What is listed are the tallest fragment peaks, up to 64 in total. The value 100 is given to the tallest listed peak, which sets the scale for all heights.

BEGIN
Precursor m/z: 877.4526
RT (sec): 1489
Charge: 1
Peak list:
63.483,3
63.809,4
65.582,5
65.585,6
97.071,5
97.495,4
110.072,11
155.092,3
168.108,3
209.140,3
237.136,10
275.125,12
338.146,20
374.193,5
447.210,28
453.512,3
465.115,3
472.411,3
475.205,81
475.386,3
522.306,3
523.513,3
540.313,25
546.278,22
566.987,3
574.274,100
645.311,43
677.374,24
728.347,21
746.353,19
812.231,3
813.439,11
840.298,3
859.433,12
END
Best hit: AEHHVATL
ID confidence: 0.99
Elemental formula: C38H60N12O12
Calculated monoisotopic mass: 876.4454 Da
Precursor mass error: -0.0 ppm
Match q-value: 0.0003
Taxon: Homo sapiens
Observed mass: 876.445 Da
Order not shown by the fragments: A1-E2
Identified fragments:
  110.072 H immonium
  209.140 internal HV-CO
  237.136 internal HV
  275.125 internal HH
  338.146 b3+
  374.193 internal HHV
  447.210 a4+
  475.205 b4+
  522.306 y5-H2O+
  540.313 y5+
  546.278 a5+
  574.274 b5+
  645.311 b6+
  677.374 y6+
  728.347 b7-H2O+
  746.353 b7+

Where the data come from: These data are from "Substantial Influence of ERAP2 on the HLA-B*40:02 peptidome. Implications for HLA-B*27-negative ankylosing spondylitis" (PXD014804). The sample is from Homo sapiens. Experimental condition: strain: HMy2.C1R transfected with HLA-B*40:02; material: B lymphoblastoid cells; extract: HLA class I-bound peptides (W6/32 immunoaffinity, acid elution). No protease step here; the peptides were measured undigested. Instrument: Q Exactive (fragmentation by HCD).